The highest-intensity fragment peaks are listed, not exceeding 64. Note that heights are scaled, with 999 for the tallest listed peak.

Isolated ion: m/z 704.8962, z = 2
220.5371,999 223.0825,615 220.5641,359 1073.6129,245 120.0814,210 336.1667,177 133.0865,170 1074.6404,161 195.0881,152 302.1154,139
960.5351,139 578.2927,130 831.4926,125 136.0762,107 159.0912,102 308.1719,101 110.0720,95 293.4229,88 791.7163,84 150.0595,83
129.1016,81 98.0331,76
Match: (fo)-GHILELLTEVTR
P(correct): 35%
Precursor neutral mass: 1407.778 Da
Fragment ions: immonium H at 110.0720; a2 at 195.0881; b2 at 223.0825; a3 at 308.1719; b3 at 336.1667; b5 at 578.2927; y7 at 831.4926; y8 at 960.5351; y9 at 1073.6129

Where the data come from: The proteins had been digested by trypsin. The instrument was Q Exactive HF, and the fragmentation method was HCD.